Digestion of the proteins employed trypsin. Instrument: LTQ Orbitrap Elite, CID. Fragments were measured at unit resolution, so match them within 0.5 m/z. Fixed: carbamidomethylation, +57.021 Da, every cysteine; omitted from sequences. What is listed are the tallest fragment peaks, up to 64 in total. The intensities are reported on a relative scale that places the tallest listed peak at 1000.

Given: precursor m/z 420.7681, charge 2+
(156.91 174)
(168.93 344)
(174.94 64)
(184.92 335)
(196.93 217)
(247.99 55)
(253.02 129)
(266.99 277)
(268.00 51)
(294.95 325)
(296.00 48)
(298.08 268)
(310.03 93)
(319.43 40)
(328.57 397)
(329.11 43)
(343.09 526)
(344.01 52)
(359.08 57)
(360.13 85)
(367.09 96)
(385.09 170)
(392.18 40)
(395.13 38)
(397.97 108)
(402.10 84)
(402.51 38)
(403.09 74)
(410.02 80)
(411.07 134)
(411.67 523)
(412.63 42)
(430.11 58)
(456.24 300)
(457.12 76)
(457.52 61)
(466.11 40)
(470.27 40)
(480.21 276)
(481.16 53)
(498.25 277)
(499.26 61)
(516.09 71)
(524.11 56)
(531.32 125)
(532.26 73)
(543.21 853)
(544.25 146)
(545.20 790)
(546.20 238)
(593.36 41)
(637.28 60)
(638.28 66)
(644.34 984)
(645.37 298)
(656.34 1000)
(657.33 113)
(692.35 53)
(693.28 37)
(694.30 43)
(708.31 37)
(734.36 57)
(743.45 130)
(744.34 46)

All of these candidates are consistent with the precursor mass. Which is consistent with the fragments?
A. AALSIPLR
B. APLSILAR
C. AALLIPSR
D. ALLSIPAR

ALLSIPAR, candidate D. Matched b and y ions by option: 5 for A, 4 for B, 3 for C and 10 for D.

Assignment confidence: 98%
Annotation:
| m/z | ion |
|---|---|
| 656.34 | y6 |
| 543.21 | y5 |
| 343.09 | y3 |
| 411.67 | precursor-H2O²⁺ |
| 328.57 | y6²⁺ |
| 184.92 | b2 |
| 456.24 | y4 |
| 498.25 | b5 |
| 480.21 | b5-H2O |
| 298.08 | b3 |
| 156.91 | y1-H2O or a2 |
| 385.09 | b4 |
| 544.25 | y5+i |
| 657.33 | y6+i |
| 367.09 | b4-H2O |
| 457.12 | y4+i |
| 174.94 | y1 |
| 499.26 | b5+i |
| 481.16 | b5-H2O+i |
| 470.27 | a5 |